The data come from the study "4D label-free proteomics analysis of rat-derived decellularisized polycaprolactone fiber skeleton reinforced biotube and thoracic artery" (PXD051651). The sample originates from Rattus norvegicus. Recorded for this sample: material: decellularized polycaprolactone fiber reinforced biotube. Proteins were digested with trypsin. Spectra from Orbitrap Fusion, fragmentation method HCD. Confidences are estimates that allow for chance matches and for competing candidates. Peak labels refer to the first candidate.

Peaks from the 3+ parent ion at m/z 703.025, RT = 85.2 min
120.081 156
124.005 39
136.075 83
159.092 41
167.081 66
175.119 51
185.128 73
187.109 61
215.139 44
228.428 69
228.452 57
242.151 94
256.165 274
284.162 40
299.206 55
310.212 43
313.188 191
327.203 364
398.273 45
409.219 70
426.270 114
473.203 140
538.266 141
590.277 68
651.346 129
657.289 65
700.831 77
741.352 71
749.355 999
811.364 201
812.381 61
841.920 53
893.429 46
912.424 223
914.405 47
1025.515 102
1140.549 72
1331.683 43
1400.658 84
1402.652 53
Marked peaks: y1 (175.12) | y3 (409.22) | y4 (538.27) | y5 (651.35) | y7 (912.42) | y8 (1025.52) | y11 (1400.66) | y11++ (700.83) | y12++ (749.36) | b3 (256.17) | b4 (327.20) | b5 (426.27) | a4 (299.21) | a5 (398.27) | internal AI (185.13) | internal IT (215.14) | internal VPS (284.16) | internal PPYD (473.20) | internal PSPPYD (657.29) | imm(F) (120.08) | imm(Y) (136.08)
Suggested sequence: AAIAVPSPPYDITC(cam)LESFR
How sure: 99%
Modified residues: carbamidomethylation on C14
Explained intensity: 71%
Cleavages seen: 11 of 18
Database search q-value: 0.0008
Protein match: Myomesin 1 (Myom1, A0ABK0L9T6)
Location: 836-854
Organism: Rattus norvegicus
Neutral mass: 2106.053 Da